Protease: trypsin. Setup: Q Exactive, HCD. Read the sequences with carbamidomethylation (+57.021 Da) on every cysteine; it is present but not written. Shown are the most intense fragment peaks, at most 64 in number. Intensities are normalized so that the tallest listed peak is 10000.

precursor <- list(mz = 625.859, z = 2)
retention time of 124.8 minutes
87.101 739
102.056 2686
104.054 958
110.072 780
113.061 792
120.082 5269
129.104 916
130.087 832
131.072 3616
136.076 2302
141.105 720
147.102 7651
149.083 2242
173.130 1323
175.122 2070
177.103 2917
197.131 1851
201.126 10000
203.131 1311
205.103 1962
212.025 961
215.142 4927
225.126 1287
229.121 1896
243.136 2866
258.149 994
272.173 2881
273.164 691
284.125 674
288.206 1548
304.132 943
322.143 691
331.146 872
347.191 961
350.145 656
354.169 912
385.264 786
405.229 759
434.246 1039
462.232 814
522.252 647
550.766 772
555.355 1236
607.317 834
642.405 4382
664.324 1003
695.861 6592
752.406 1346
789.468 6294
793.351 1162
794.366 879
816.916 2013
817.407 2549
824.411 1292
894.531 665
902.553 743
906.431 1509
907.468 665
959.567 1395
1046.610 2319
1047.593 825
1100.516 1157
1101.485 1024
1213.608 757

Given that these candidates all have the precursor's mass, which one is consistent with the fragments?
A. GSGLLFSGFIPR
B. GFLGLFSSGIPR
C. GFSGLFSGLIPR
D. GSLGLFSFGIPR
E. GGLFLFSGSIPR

C - GFSGLFSGLIPR. Matched b and y ions by option: 2 for A, 3 for B, 9 for C, 3 for D and 2 for E.

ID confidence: 0.99
Explained peaks:
120.082: imm(F)
175.122: y_1
177.103: a_2
205.103: b_2
272.173: y_2
331.146: b_4-H2O
385.264: y_3
434.246: a_5
462.232: b_5
555.355: y_5
642.405: y_6
789.468: y_7
902.553: y_8
959.567: y_9
1046.610: y_10